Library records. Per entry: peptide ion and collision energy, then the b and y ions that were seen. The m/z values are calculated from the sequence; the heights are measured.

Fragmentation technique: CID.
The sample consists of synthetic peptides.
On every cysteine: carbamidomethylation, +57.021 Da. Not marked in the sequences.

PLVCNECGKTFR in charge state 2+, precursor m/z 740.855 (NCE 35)
211.144	46	b2
310.213	131	b3
322.187	83	y2
423.235	245	y3
470.243	97	b4
506.237	60	y8++
529.742	3	b9++
551.330	69	y4
580.265	15	b10++
584.286	48	b5
586.253	243	y9++
608.352	213	y5
635.787	999	y10++
653.800	31	b11++
692.329	333	y11++
713.329	138	b6
768.382	314	y6
873.359	47	b7
897.425	194	y7
930.381	8	b8
1011.468	465	y8
1058.476	187	b9
1159.523	47	b10
1171.498	712	y9
1270.567	360	y10
1306.592	76	b11
1383.651	14	y11

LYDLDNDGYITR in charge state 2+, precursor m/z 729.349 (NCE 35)
276.167	210	y2
277.155	208	b2
362.685	1	y6++
389.251	385	y3
392.182	539	b3
419.706	2	y7++
477.220	127	y8++
505.266	101	b4
533.762	17	y9++
552.314	126	y4
591.275	90	y10++
609.336	559	y5
620.293	210	b5
672.807	189	y11++
724.362	47	y6
734.336	9	b6
838.405	520	y7
849.362	160	b7
906.384	36	b8
953.432	961	y8
1066.516	392	y9
1069.447	141	b9
1181.543	999	y10
1182.531	701	b10
1283.579	45	b11
1344.607	29	y11

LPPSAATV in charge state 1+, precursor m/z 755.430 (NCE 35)
219.134	1	y2
290.171	5	y3
308.197	14	b3
361.208	5	y4
395.229	56	b4
448.240	123	y5
466.266	332	b5
537.303	999	b6
545.293	430	y6
638.351	743	b7
642.346	724	y7

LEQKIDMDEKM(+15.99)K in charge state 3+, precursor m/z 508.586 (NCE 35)
147.113	8	y1
243.134	144	b2
250.147	3	b4++
276.147	90	y4++
294.148	27	y2
333.660	14	y5++
364.203	28	b6++
371.193	46	b3
399.180	402	y6++
422.243	124	y3
456.694	66	y7++
487.237	280	b8++
499.287	999	b4
513.236	5	y8++
551.286	59	y4
577.283	54	y9++
612.372	34	b5
615.805	39	b10++
641.312	425	y10++
666.313	57	y5
689.323	63	b11++
705.834	132	y11++
727.398	180	b6
797.353	33	y6
858.439	5	b7
912.380	23	y7
973.466	46	b8
1025.464	8	y8
1102.509	8	b9
1153.559	2	y9
1230.604	3	b10